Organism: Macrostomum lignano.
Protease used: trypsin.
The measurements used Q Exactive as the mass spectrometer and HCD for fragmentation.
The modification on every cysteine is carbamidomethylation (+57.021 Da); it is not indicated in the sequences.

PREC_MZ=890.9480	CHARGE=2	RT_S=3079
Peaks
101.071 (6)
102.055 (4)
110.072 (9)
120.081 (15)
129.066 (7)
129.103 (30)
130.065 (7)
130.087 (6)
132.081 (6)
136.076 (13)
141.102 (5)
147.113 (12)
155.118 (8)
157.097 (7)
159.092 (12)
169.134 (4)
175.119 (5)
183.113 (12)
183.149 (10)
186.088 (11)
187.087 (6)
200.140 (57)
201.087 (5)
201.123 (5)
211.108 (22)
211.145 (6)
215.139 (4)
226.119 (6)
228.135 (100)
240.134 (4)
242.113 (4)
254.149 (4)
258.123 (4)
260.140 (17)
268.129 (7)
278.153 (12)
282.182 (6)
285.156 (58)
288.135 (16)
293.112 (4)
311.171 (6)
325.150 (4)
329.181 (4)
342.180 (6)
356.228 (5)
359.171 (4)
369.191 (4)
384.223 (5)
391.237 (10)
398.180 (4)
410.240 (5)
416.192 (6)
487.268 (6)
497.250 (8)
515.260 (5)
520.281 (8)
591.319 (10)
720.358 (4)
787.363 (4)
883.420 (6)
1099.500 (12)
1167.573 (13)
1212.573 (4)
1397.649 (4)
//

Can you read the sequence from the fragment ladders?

Given a precursor m/z of 890.9480 and a charge of 2+, the neutral mass equals 1779.881 Da.

y ions in order from the C-terminus, measured from water plus a proton (19.018):
y1 147.113: +128.095 = K
y2 278.153: +131.040 = M
y3 391.237: +113.084 = L/I
y4 520.281: +129.044 = E
y5 591.319: +71.038 = A
y6 720.358: +129.039 = E
y7 883.420: +163.062 = Y
y9 1099.500: +216.080 = perhaps D + T, or E + S (order unknown)
y10 1212.573: +113.073 = L/I
y12 1397.649: +185.076 = perhaps A + N, or G + Q (order unknown)
Taking the last y ion from MH+ leaves 383.24 = a gap that this step does not resolve

b ions: N-terminus first, starting mass one proton (1.007):
b2 228.135: +227.128 = perhaps A + R, or L/I + N, or Q + V (order unknown)
b3 285.156: +57.021 = G
b4 384.223: +99.067 = V

Combined: [227.128]GV[185.076]L[216.080]YEAELMK. These steps give only the mass of each gap. Mass does not tell L from I, so L stands for either.

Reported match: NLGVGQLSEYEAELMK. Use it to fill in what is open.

227.128 Da is NL, whose residues add up to 227.127.
185.076 Da is GQ, whose residues add up to 185.080.
216.080 Da is SE, whose residues add up to 216.075.
Total: 1779.871 Da calculated, 1779.881 Da from the precursor.

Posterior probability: 0.90
Peaks accounted for:
101.071 immonium Q
102.055 immonium E
129.103 y1-H2O
130.087 y1-NH3
136.076 immonium Y
147.113 y1
157.097 internal GV
183.113 internal LS-H2O
186.088 internal GQ
200.140 a2
201.087 internal EA
201.123 internal LS
211.108 b2-NH3
228.135 b2
268.129 b3-NH3
278.153 y2
285.156 b3
293.112 internal EY
311.171 internal QLS-H2O
329.181 internal QLS
342.180 internal GVGQ
356.228 a4
384.223 b4
391.237 y3
520.281 y4
591.319 y5
720.358 y6
883.420 y7
1099.500 y9
1212.573 y10
1397.649 y12